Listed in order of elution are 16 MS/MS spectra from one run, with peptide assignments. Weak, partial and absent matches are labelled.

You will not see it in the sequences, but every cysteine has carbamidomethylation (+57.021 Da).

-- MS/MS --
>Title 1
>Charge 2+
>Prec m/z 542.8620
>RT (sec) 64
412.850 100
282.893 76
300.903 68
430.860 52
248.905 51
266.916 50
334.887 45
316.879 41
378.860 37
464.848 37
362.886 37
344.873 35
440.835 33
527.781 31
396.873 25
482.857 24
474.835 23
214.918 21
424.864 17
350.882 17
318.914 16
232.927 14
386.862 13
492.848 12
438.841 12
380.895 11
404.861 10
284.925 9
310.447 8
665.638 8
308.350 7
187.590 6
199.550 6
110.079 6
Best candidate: unidentified

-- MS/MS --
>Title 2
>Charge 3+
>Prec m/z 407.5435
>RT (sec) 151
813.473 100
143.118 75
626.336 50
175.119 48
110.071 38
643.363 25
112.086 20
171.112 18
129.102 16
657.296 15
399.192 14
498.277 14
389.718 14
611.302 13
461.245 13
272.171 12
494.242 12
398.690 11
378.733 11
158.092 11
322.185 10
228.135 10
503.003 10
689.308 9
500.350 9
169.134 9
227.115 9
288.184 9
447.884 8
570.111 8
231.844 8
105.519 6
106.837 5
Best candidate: no peptide assigned

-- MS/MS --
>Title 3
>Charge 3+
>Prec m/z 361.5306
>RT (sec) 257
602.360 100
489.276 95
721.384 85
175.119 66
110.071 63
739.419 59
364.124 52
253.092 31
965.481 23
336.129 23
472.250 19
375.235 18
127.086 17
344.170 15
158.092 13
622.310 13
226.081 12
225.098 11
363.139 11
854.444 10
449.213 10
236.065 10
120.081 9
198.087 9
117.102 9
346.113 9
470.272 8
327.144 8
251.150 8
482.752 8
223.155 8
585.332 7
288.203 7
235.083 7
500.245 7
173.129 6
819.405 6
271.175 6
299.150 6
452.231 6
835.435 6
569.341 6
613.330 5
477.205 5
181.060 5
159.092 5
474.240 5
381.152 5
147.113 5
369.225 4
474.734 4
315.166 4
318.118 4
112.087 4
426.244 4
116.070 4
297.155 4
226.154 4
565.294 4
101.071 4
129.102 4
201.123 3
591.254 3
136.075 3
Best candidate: unassigned

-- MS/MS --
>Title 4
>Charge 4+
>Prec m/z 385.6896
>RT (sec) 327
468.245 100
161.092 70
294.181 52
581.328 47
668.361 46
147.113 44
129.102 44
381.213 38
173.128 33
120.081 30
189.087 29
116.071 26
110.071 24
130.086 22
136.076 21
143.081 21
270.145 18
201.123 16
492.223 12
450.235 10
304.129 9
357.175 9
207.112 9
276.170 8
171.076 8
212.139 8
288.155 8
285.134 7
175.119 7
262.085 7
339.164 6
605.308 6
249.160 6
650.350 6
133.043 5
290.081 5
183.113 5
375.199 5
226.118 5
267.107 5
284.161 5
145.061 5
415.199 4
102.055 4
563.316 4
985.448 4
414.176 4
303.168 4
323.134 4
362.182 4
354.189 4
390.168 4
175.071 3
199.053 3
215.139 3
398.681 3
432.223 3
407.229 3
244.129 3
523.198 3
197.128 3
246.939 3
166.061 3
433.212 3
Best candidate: no confident match

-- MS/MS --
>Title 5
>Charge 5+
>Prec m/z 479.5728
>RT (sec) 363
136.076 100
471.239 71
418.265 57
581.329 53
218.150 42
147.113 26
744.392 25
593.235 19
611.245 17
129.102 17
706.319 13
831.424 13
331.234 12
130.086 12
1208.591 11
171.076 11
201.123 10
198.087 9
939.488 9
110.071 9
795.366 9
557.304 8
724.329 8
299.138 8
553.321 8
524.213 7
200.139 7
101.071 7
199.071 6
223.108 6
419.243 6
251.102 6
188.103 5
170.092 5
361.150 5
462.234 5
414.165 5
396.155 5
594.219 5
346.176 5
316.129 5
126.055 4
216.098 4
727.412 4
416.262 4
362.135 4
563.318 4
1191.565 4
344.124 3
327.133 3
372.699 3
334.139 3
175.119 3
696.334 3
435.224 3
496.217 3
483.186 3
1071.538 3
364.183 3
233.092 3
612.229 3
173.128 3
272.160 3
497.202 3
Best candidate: no reliable match

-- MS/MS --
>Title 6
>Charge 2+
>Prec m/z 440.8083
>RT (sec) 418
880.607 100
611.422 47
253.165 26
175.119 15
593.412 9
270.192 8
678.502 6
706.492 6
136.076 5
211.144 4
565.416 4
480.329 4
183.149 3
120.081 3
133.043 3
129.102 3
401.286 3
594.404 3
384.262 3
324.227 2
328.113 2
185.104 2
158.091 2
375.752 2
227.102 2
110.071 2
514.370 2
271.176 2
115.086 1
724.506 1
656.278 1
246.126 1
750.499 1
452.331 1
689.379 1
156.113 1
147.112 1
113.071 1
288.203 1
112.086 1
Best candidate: LRPIILR
Confidence in the match: probable, 90%
Elemental formula: C41H77N13O8
Identified fragments: 175.12 = y1, 288.20 = y2, 401.29 = y3, 514.37 = y4, 611.42 = y5, 384.26 = y6++, 270.19 = b2, 480.33 = b4, 593.41 = b5, 706.49 = b6, 158.09 = y1-NH3, 271.18 = y2-NH3, 750.50 = y6-NH3, 375.75 = y6-NH3++, 253.17 = b2-NH3, 452.33 = a4, 565.42 = a5, 678.50 = a6, 880.61 = precursor, 183.15 = int. PI-CO, 211.14 = int. PI, 324.23 = int. PII, 112.09 = imm R-NH3

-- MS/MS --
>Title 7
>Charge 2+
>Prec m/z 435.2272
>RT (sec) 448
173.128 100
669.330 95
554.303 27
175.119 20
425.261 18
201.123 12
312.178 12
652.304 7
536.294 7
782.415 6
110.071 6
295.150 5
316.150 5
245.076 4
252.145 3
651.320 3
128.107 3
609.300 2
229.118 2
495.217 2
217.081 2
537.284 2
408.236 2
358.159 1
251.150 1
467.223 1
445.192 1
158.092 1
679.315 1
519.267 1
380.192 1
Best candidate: SIDELHR
Confidence in the match: possible, 60%
Next best: SIEDLHR, unlikely, 10%
These differ by one swap of neighbours.
Identified fragments under the best match: 175.12 = y1, 312.18 = y2, 425.26 = y3, 554.30 = y4, 669.33 = y5, 782.42 = y6, 201.12 = b2, 316.15 = b3, 445.19 = b4, 158.09 = y1-NH3, 295.15 = y2-NH3, 408.24 = y3-NH3, 536.29 = y4-H2O, 651.32 = y5-H2O, 652.30 = y5-NH3, 173.13 = a2, 217.08 = int. DE-CO, 229.12 = int. ID, 245.08 = int. DE, 251.15 = int. LH, 358.16 = int. IDE, 380.19 = int. ELH, 495.22 = int. DELH, 110.07 = imm H

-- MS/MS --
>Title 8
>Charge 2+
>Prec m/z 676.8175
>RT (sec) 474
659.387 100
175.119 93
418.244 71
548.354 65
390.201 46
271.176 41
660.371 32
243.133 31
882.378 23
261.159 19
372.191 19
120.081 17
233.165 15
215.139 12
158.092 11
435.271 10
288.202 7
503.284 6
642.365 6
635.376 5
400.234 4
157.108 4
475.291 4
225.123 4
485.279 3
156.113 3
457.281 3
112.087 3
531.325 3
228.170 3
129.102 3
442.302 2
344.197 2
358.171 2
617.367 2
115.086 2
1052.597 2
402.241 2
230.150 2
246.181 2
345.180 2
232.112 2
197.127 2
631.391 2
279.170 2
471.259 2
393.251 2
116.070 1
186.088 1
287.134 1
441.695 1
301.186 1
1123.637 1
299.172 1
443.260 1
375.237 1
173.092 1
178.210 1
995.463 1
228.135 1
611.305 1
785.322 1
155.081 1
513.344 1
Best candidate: ATANLPSYNMDR
Confidence in the match: possible, 40%
Identified fragments: 175.12 = y1, 785.32 = y6, 882.38 = y7, 441.70 = y7++, 995.46 = y8, 173.09 = b2, 358.17 = b4, 471.26 = b5, 157.11 = y1-H2O, 158.09 = y1-NH3, 155.08 = b2-H2O, 443.26 = a5, 112.09 = imm R-NH3

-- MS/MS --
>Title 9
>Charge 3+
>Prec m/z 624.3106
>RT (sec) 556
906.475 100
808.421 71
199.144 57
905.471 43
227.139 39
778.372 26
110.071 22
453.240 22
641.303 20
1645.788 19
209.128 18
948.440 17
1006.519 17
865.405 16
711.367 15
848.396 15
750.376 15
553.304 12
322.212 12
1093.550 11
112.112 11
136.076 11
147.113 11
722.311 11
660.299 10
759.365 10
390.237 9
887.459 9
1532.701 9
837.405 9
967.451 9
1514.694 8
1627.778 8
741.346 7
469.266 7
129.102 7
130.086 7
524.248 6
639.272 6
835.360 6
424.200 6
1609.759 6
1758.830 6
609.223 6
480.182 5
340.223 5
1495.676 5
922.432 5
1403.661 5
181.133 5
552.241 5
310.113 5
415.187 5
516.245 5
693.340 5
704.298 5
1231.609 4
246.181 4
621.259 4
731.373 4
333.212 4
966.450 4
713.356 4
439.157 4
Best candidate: unknown

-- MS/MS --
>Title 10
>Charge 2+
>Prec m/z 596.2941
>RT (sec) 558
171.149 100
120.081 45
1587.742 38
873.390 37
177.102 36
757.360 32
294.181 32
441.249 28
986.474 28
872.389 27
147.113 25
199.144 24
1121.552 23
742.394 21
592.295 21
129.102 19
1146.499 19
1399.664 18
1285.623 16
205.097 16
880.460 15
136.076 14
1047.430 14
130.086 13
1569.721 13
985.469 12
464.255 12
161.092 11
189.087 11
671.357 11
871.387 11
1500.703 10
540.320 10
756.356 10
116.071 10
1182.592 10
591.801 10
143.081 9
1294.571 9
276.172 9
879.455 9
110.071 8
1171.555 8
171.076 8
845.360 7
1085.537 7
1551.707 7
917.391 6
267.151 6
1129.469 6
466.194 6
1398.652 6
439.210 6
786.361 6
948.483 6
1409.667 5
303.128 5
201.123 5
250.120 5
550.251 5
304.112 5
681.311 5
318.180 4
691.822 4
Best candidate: no peptide assigned

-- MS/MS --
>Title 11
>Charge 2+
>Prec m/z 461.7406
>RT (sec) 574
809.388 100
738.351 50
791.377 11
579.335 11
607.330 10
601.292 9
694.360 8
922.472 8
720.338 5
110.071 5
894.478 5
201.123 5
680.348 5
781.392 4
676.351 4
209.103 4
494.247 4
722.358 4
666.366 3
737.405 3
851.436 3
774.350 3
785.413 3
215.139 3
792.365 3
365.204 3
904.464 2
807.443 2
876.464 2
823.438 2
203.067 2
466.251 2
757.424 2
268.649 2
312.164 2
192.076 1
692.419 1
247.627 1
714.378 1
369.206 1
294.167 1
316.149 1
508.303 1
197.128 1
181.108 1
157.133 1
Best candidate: none found

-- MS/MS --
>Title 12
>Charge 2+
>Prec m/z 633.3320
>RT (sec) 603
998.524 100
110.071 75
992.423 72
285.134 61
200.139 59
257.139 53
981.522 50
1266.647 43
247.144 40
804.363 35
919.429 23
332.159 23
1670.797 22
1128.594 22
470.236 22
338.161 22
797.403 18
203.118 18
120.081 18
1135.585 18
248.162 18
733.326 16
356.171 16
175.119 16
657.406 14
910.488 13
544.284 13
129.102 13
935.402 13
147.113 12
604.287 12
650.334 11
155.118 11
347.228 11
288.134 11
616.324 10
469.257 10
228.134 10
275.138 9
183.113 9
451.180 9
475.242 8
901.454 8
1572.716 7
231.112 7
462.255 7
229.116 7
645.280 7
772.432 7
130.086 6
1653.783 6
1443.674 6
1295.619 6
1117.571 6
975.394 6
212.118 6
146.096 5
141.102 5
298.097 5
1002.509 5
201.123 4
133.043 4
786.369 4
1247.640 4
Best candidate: unidentified

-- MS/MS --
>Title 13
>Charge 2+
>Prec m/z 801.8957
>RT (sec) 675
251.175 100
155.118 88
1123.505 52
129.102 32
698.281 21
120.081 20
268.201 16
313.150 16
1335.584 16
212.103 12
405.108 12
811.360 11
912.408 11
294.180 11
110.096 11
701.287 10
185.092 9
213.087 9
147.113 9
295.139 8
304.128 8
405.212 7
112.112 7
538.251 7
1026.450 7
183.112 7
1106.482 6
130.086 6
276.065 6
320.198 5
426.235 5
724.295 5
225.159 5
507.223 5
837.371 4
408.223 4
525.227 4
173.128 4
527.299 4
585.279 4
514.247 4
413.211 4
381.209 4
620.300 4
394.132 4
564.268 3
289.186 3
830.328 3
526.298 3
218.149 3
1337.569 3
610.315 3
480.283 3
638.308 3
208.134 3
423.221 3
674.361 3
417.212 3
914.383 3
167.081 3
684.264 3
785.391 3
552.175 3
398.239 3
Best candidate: unassigned

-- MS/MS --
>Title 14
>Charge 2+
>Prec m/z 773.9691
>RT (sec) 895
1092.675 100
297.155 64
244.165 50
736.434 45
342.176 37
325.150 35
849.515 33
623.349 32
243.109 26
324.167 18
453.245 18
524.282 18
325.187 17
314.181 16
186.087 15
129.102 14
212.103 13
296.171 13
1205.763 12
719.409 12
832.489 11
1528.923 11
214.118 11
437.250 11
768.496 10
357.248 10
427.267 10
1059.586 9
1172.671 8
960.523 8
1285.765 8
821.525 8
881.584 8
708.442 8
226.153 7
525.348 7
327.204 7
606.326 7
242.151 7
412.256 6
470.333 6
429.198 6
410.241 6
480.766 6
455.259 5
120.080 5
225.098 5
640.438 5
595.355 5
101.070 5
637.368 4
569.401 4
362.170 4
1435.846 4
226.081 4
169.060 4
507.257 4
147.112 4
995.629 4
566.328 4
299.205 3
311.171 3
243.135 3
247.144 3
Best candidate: none found

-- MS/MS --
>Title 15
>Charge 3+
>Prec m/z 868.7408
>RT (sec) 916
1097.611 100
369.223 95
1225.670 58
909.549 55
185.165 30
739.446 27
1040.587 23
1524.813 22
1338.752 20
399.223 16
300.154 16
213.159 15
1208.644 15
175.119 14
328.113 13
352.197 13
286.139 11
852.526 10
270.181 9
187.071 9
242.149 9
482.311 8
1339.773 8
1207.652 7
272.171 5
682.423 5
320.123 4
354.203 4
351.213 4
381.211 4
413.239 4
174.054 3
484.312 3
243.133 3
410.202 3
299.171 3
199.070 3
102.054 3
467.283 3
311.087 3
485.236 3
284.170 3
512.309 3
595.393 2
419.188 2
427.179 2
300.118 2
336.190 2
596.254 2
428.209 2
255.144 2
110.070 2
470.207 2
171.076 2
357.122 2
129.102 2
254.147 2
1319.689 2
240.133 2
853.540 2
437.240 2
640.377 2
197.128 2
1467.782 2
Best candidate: none found

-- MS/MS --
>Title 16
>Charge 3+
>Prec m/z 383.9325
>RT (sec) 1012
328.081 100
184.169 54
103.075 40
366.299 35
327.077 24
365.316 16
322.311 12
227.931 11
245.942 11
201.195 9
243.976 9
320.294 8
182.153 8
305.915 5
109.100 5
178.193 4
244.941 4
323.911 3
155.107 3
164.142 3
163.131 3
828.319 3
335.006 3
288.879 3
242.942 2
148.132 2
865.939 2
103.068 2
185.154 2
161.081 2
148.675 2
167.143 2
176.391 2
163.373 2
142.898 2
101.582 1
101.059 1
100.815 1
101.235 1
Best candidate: no reliable match

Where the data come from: Conditions of this sample: material: cells. The digesting enzyme was trypsin. The instrument was Orbitrap Fusion Lumos.